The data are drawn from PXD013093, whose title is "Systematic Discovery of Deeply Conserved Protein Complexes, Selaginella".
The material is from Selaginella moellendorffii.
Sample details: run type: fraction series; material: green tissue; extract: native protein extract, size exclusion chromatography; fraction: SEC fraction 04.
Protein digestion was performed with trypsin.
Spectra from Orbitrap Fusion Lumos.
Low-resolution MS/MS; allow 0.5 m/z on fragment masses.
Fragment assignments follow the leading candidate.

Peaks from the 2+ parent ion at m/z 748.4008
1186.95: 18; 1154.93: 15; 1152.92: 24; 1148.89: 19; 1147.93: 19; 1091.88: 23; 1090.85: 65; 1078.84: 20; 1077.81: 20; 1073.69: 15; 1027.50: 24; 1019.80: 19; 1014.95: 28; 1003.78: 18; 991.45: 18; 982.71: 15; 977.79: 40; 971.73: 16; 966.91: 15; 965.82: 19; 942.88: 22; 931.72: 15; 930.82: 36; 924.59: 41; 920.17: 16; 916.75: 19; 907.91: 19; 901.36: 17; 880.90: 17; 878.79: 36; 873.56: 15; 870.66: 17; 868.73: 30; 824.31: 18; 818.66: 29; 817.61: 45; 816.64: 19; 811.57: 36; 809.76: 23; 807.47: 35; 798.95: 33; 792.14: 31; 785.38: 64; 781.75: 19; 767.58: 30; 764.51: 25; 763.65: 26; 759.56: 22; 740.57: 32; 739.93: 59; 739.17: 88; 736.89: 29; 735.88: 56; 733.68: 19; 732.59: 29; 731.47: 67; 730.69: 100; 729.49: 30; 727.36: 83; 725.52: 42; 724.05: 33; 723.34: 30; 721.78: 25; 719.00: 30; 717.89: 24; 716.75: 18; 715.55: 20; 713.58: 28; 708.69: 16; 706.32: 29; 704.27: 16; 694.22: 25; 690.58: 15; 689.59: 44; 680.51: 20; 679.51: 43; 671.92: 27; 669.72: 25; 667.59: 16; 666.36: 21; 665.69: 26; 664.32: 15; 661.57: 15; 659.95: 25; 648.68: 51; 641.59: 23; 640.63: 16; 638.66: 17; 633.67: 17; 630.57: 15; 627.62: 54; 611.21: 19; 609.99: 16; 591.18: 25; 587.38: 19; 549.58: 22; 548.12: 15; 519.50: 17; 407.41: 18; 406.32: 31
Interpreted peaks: 406.32: y4, 519.50: y5 +L, 689.59: y7 +AV, 817.61: y8 +Q, 930.82: y9 +I, 1077.81: y10 +F, 648.68: y12++ +AM(ox), 679.51: b6, 807.47: b7 +Q, 878.79: b8 +A, 977.79: b9 +V, 1090.85: b10 +L, 1147.93: b11 +G, 661.57: b6-H2O, 680.51: b6 13C, 690.58: y7 13C, 818.66: y8 13C, 931.72: y9 13C, 1091.88: b10 13C
Best hit: SLAM(ox)FIQAVLGSSR, 0.99
Mods: oxidation on M4; Molecular formula: C65H110N18O20S; Precursor mass error: +0.4 ppm; Explained intensity: 21%; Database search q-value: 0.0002; Source protein: BURP domain-containing protein (SELMODRAFT_440226, D8R9B6); Position in protein: 1053-1066; Protein's organism: Selaginella moellendorffii; Precursor neutral mass: 1494.787 Da